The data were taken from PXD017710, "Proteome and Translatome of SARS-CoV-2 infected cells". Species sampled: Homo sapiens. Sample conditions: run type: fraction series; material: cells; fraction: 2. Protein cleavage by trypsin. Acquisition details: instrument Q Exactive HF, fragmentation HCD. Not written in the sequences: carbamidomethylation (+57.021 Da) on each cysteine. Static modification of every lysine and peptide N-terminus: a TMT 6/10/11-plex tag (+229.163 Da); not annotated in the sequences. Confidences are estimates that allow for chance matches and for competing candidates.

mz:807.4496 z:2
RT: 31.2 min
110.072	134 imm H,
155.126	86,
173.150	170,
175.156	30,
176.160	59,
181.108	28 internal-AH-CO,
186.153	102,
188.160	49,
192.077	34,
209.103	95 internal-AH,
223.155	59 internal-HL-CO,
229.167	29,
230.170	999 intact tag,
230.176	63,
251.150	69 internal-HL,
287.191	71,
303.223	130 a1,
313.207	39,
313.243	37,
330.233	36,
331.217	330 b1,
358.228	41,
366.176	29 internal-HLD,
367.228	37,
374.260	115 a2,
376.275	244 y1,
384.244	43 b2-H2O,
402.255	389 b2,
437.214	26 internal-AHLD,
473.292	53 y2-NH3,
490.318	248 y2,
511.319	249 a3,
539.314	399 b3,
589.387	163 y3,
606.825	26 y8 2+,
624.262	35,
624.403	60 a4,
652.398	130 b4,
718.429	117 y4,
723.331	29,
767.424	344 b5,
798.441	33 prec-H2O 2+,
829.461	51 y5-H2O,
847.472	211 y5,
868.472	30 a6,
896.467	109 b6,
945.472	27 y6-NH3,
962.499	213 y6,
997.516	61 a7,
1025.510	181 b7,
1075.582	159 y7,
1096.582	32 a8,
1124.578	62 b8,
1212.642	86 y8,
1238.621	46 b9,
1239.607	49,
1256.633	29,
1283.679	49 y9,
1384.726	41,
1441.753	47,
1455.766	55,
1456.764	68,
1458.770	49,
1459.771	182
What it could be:
1) TAHLDEEVNK (secure)
Chemical formula: C64[13C]8H118N16[15N]2O23
Share of listed intensity explained: 80%
Source protein: C-1-tetrahydrofolate synthase, cytoplasmic (MTHFD1, P11586)
Organism: Homo sapiens
Order taken from the database: none